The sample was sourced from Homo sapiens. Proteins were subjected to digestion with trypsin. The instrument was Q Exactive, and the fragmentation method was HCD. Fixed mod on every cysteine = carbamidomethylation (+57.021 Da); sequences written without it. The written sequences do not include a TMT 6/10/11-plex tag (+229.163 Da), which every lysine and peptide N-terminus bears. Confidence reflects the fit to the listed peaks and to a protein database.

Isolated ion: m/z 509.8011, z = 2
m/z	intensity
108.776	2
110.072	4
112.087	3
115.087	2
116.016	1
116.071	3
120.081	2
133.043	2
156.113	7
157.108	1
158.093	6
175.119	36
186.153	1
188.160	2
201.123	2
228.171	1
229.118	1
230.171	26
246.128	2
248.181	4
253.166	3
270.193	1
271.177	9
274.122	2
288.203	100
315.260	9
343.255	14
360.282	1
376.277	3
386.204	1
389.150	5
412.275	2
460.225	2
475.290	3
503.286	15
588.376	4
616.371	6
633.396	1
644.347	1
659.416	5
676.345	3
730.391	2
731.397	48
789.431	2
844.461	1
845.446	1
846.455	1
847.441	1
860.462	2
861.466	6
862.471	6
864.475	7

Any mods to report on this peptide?
Nope.

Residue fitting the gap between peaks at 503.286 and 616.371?
The gap equals 113.085 and corresponds to leucine or isoleucine (L/I), which has a residue mass of 113.084.

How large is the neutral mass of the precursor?
Neutral mass = 2 × (m/z − 1.00728) = 1017.588 Da.

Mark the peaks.
175.119 = y1 +R, 288.203 = y2 +L, 503.286 = b3 +MAA, 616.371 = b4 +L, 731.397 = b5 +D, 157.108 = y1-H2O, 158.093 = y1-NH3, 270.193 = y2-H2O, 271.177 = y2-NH3, 386.204 = y3-NH3, 475.290 = a3, 588.376 = a4, 201.123 = int. LD-CO, 229.118 = int. LD, 112.087 = imm R-NH3, 230.171 = whole tag

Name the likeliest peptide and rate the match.
MAALDLR
Confidence in the match: fairly high, 90%

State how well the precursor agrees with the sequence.
A theoretical m/z of 509.7995 puts the error at +3.2 ppm.